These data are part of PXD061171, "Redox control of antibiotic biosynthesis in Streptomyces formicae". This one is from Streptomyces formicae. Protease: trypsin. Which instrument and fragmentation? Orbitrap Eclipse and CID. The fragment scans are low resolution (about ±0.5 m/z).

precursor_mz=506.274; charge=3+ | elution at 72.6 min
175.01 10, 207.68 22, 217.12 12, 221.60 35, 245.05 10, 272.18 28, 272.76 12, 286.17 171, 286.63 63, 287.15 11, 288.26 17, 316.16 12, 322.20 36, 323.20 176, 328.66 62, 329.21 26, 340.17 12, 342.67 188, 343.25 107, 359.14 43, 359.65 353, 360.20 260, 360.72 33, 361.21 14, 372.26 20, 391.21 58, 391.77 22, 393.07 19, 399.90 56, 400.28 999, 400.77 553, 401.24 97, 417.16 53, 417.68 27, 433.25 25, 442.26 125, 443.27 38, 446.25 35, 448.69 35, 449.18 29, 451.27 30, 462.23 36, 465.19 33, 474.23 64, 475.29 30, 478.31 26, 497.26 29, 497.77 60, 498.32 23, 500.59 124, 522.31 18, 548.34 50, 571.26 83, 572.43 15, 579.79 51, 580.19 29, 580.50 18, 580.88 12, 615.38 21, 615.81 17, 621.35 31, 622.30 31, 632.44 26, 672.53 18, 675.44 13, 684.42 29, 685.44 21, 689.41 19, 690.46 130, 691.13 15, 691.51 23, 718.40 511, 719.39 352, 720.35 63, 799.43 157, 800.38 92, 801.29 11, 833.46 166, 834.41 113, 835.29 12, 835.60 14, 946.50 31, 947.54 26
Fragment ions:
474.23  y4
621.35  y5 +F
718.40  y6 +P
359.65  y6++
833.46  y7 +D
946.50  y8 +L
442.26  b1 +[TMTpro]-H
221.60  b1++
571.26  b2 +E
286.17  b2++
684.42  b3 +L
342.67  b3++
799.43  b4 +D
400.28  b4++
579.79  b7++ +PFD
615.38  b8++ +A
500.59  precursor-H2O+++
443.27  b1 isotope
572.43  b2 isotope
800.38  b4 isotope
834.41  y7 isotope
Peptide candidates:
- [TMTpro]-HELDPFDAIR (confidence 99%)
Molecular formula: C62[13C]7H106N16[15N]2O20
Calculated mass: 1515.8006 Da
Explained intensity: 52%
Measured neutral mass: 1515.800 Da